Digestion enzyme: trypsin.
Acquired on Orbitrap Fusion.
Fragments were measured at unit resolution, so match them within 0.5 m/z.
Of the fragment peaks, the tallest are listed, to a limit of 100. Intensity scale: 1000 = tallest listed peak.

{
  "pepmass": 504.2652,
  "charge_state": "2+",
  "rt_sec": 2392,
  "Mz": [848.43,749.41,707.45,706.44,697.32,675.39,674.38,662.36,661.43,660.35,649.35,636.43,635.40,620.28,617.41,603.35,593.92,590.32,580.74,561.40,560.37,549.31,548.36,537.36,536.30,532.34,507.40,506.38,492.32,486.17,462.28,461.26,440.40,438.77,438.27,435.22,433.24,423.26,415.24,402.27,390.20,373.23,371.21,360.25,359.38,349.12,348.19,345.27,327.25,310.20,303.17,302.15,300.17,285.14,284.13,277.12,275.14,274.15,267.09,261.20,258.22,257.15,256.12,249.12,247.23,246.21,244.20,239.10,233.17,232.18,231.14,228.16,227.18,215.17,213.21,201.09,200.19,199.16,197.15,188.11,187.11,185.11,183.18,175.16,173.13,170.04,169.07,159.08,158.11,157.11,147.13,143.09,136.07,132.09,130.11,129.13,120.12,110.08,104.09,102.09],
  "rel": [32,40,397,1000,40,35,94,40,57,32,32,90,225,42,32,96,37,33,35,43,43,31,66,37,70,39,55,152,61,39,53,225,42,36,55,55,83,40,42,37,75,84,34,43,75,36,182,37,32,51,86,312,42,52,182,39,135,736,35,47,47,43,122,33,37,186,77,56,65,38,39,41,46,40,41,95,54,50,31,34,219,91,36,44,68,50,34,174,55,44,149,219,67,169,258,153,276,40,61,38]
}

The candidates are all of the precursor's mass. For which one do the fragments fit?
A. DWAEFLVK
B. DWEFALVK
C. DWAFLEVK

Selected: A, DWAEFLVK.

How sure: 99%
Peak labels:
147.13  y1
246.21  y2
359.38  y3
506.38  y4
635.40  y5
706.44  y6
302.15  b2
373.23  b3
649.35  b5
129.13  y1-H2O
130.11  y1-NH3
617.41  y5-H2O
284.13  b2-H2O
274.15  a2
120.12  imm F
159.08  imm W
507.40  y4 iso1
636.43  y5 iso1
707.45  y6 iso1